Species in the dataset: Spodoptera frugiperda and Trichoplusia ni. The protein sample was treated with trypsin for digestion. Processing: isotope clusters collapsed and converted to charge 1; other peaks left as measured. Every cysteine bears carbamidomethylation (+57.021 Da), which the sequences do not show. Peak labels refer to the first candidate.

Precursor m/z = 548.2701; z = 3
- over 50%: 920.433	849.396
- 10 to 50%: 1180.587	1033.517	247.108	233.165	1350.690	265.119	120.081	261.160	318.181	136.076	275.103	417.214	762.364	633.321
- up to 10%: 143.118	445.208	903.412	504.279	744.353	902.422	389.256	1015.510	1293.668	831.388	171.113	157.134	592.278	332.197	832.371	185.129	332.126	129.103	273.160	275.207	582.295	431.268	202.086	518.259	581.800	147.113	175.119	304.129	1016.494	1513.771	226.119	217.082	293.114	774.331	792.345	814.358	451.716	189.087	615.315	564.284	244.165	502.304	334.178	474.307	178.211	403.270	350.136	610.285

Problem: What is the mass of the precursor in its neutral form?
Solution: (m/z − 1.00728) × 3 = 1641.788 Da.

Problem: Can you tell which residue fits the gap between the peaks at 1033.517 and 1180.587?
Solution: Difference 147.070, in line with phenylalanine (F) (residue mass 147.068).

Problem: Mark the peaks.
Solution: y1 +K (147.113) | y2 +K (275.207) | y4 +DN (504.279) | y5 +E (633.321) | y6 +E (762.364) | y7 +S (849.396) | y8 +A (920.433) | y9 +L (1033.517) | y10 +F (1180.587) | y11 +L (1293.668) | y12 +G (1350.690) | b2 +EY (293.114) | b3 +G (350.136) | b5 +LF (610.285) | y1-18 (129.103) | y5-18 (615.315) | y6-18 (744.353) | y7-18 (831.388) | y7-17 (832.371) | y8-18 (902.422) | y8-17 (903.412) | y8-18^2 (451.716) | y9-18 (1015.510) | y9-17 (1016.494) | b2-18 (275.103) | b3-18 (332.126) | b4-18 (445.208) | b5-18 (592.278) | a2 (265.119) | a5 (582.295) | internal GL-28 (143.118) | internal LA-28 (157.134) | internal GL (171.113) | internal LA (185.129) | internal SE-28 (189.087) | internal SE (217.082) | internal LF-28 (233.165) | internal LF (261.160) | internal GLF (318.181) | internal FLA (332.197) | internal YGL (334.178) | internal GLFL (431.268) | imm. F (120.081) | imm. Y (136.076)

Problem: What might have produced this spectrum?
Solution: EYGLFLASEEDNKK
Confidence: 99%

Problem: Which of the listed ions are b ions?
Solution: b2, b3 and b5.

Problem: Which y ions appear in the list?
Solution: y1, y2, y4, y5, y6, y7, y8, y9, y10, y11 and y12.

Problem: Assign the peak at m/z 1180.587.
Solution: You are looking at y10 at m/z 1180.587, which corresponds to the last 10 residues (FLASEEDNKK), charge 1+.

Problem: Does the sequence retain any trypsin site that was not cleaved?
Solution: 1 missed, following K13.